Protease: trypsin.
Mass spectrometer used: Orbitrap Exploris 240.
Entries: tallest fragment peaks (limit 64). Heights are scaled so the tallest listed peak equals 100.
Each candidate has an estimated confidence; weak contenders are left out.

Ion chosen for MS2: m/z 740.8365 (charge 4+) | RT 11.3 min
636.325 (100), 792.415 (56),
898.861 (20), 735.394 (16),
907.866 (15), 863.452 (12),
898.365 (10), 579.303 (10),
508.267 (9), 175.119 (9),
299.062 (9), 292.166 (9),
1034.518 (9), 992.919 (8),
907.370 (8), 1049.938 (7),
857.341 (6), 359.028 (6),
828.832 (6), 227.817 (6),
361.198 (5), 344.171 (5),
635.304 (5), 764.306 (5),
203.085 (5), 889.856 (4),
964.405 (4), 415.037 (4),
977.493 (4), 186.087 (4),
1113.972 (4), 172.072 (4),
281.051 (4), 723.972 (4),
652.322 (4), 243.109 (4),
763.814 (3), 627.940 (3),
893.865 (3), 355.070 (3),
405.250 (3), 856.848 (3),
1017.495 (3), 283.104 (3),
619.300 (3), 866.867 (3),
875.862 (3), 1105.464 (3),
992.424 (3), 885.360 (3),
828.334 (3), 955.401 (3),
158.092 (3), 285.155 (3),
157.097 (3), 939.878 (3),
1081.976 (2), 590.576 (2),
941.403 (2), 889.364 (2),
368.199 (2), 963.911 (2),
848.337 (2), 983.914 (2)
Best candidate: YKLDDM[Oxidation]SYHNNEEGTLGNAGVGAFWR
Estimated probability: 0.98
Mods: oxidation on M6; Calculated mass: 2959.3195 Da; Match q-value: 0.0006; Neutral mass: 2959.317 Da; Stretches of unproven order: Y1-K2, M6-E12
Ion assignments: 157.097: int GV; 158.092: y1-NH3; 172.072: int GN; 175.119: y1; 186.087: int NA; 243.109: int GNA; 285.155: int LGN; 292.166: b2; 344.171: y2-NH3; 361.198: y2; 368.199: y6^2; 405.250: b3; 508.267: y3; 579.303: y4; 619.300: y5-NH3; 635.304: b5; 636.325: y5; 735.394: y6; 763.814: b12^2; 792.415: y7; 828.334: b13^2; 848.337: b14-NH3^2; 856.848: b14^2; 857.341: b14^2+i; 863.452: y8; 898.365: b15-H2O^2; 898.861: b15-NH3^2; 907.370: b15^2; 907.866: b15^2+i; 955.401: b16-NH3^2; 963.911: b16^2; 964.405: b16^2+i; 977.493: y9; 983.914: b17-NH3^2; 992.424: b17^2; 1017.495: y10-NH3; 1034.518: y10